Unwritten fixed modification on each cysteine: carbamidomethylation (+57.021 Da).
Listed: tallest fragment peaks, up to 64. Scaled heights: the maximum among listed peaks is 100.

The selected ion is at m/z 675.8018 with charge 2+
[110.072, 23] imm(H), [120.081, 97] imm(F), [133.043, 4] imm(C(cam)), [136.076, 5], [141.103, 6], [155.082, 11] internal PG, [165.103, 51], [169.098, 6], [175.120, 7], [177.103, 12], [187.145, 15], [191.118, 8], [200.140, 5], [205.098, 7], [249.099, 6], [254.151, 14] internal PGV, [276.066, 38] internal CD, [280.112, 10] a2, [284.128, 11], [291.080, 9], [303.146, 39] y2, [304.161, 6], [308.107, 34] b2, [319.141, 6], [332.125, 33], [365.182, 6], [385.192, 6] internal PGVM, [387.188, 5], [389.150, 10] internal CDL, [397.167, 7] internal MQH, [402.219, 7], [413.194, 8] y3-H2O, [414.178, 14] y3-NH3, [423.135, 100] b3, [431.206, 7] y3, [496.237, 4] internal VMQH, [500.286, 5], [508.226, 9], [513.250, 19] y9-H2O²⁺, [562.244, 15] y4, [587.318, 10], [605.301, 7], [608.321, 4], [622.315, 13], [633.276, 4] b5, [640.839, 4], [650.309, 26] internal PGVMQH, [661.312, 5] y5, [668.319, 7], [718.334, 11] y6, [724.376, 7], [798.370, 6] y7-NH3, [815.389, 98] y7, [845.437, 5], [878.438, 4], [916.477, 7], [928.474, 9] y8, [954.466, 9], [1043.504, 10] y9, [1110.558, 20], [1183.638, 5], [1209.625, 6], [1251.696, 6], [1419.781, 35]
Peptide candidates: {"FCDLPGVMQHF": "99%"}
PTMs: only the fixed ones; Monoisotopic mass: 1349.5897 Da; Bond coverage: 8 of 10; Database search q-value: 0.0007; From protein: Glutamine synthetase (glnA3, A0ABY3Z7X3); Species: Streptomyces rimosus; Precursor neutral mass: 1349.589 Da; Peptide ends: one end was not made by the enzyme

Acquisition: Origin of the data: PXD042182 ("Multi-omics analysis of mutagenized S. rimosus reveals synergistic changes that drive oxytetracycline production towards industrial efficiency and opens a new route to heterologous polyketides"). organism=Streptomyces rimosus subsp. rimosus. Digestion was done with trypsin. Instrument used: Q Exactive HF. Note that fragments of known charge are reported as if singly charged.